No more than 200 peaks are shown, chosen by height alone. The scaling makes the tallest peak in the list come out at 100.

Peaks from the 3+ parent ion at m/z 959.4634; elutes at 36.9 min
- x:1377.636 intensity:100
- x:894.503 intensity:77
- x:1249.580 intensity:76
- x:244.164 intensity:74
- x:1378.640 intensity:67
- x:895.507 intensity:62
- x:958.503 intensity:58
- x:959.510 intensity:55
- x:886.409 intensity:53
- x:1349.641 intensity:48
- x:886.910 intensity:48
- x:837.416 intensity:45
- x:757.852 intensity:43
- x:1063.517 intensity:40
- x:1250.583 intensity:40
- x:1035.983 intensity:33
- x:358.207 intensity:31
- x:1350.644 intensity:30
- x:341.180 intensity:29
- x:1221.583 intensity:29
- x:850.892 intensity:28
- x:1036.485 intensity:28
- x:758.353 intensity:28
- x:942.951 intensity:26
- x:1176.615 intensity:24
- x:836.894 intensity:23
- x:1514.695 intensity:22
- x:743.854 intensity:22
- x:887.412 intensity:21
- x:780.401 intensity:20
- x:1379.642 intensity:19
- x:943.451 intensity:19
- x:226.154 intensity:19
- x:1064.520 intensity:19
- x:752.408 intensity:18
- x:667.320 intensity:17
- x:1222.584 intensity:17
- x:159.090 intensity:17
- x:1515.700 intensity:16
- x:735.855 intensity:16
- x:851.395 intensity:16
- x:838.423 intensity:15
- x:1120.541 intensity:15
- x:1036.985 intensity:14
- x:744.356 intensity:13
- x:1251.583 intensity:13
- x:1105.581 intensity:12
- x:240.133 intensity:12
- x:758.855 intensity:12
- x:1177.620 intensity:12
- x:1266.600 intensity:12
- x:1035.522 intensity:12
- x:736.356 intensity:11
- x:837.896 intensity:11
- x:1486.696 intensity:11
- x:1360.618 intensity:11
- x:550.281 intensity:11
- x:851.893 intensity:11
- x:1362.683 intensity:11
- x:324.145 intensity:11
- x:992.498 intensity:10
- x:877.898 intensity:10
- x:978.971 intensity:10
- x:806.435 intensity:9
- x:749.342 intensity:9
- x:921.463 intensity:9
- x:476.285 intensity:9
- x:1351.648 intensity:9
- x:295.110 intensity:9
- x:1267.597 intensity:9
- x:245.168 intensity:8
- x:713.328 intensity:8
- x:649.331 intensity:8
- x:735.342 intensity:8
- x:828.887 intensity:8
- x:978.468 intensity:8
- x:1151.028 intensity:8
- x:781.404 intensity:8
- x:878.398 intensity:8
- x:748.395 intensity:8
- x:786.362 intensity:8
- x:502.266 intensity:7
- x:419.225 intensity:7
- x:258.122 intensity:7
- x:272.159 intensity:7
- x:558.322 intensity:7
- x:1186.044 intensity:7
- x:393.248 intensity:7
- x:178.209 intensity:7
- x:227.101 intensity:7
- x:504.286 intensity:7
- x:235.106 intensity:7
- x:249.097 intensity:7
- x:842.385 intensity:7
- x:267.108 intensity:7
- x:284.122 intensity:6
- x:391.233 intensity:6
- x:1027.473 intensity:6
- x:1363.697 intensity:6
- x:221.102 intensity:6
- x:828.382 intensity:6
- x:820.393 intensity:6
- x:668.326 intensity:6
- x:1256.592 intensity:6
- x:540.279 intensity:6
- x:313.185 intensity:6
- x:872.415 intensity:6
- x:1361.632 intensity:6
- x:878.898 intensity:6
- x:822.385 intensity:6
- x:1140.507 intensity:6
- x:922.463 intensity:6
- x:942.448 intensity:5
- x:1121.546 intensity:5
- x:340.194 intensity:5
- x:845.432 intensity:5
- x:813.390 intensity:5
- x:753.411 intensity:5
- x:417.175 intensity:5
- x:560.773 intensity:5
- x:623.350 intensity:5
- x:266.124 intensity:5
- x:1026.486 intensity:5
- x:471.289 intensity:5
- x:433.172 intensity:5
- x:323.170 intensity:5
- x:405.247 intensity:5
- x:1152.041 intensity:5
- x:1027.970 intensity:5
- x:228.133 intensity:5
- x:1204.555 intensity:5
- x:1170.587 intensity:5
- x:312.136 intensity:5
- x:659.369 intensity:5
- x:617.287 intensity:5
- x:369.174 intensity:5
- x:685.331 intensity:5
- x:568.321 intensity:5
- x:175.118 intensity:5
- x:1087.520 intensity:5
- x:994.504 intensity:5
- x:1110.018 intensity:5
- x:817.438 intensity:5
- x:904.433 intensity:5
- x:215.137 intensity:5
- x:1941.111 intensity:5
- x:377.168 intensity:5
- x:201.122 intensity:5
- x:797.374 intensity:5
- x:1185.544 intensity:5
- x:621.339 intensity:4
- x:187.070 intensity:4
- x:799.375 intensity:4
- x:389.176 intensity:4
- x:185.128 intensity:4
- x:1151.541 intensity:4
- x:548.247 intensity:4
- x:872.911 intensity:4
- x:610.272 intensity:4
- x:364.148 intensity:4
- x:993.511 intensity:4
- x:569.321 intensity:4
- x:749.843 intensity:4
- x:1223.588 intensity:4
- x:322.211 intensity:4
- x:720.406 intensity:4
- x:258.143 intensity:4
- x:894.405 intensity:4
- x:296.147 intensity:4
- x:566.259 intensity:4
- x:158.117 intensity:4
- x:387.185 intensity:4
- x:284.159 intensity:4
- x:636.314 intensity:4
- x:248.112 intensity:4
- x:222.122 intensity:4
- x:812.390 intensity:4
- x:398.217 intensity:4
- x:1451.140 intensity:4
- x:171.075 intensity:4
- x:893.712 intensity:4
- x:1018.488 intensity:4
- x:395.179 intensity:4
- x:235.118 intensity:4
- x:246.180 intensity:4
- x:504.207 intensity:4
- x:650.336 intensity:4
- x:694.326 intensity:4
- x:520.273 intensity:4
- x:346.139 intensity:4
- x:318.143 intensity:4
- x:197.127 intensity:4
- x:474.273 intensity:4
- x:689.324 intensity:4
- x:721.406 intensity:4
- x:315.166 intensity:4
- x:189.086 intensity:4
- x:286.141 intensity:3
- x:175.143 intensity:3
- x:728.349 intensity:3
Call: RLYAM[Dioxidation]IGPEGEQHWAIADFTSINPK
Confidence in the match: probable, 90%
Formula: C129H194N34O39S | Theoretical neutral mass: 2875.3963 Da | Explained intensity: 65% | Backbone bonds with an ion: 19 of 24 | Protein: Activator of Hsp90 ATPase 1 family protein (Fjoh_2147, A5FHZ1) | Order taken from the database: R1-A4, P8-E9, P24-K25
Assignments: 1377.64 is b12, 1249.58 is b11, 244.16 is y2, 1378.64 is b12 isotope, 886.41 is b15++, 1349.64 is a12, 886.91 is b15++ isotope, 837.42 is b7, 757.85 is b13++, 1063.52 is b9, 1250.58 is b11 isotope, 1035.98 is b18++, 358.21 is y3, 1350.64 is a12 isotope, 341.18 is y3-NH3, 1221.58 is a11, 850.89 is b14++, 1036.49 is b18++ isotope, 758.35 is b13++ isotope, 942.95 is b16++, 1176.62 is y11, 1514.70 is b13, 887.41 is b15++ 2nd isotope, 780.40 is b6, 1379.64 is b12 2nd isotope, 943.45 is b16++ isotope, 226.15 is y2-H2O, 1064.52 is b9 isotope, 752.41 is a6, 667.32 is b5, 1222.58 is a11 isotope, 159.09 is imm W, 1515.70 is b13 isotope, 851.40 is b14++ isotope, 838.42 is b7 isotope, 1120.54 is b10, 1036.99 is b18++ 2nd isotope, 1251.58 is b11 2nd isotope, 1105.58 is y10, 758.86 is b13++ 2nd isotope, 1177.62 is y11 isotope, 1035.52 is a9, 1486.70 is a13, 1360.62 is b12-NH3, 851.89 is b14++ 2nd isotope, 324.15 is int(HW), 992.50 is y9, 877.90 is b15-NH3++, 978.97 is b17++ isotope, 806.44 is y7, 749.34 is b13-NH3++, 921.46 is y8, 1351.65 is a12 2nd isotope, 245.17 is y2 isotope, 978.47 is b17++, 1151.03 is b20-H2O++, 781.40 is b6 isotope, 878.40 is b15-NH3++ isotope, 258.12 is int(WA), 558.32 is y5, 227.10 is int(PE), 504.29 is b4, 235.11 is int(YA), 842.39 is b14-NH3++, 284.12 is int(GPE), 1027.47 is b18-NH3++, 820.39 is b7-NH3, 668.33 is b5 isotope, 1361.63 is b12-NH3 isotope, 878.90 is b15-NH3++ 2nd isotope, 922.46 is y8 isotope, 1121.55 is b10 isotope, 340.19 is y3-H2O, 753.41 is a6 isotope, 560.77 is b10++, 266.12 is int(QH), 471.29 is y4, 1027.97 is b18-NH3++ isotope, 228.13 is int(IN), 659.37 is y6, 904.43 is y8-NH3, 201.12 is int(SI), 187.07 is int(EG), 185.13 is int(AI), 364.15 is int(DFT), 749.84 is b13-NH3++ isotope, 1223.59 is a11 2nd isotope, 296.15 is int(HW-CO), 171.08 is int(TS-H2O), 395.18 is int(HWA), 346.14 is int(DFT-H2O), 689.32 is b12++, 315.17 is int(SIN), 189.09 is int(TS)

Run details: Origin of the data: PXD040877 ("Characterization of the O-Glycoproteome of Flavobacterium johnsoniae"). Organism: Flavobacterium johnsoniae UW101. Cleavage enzyme: trypsin. What were the spectra measured on? Orbitrap Fusion Lumos.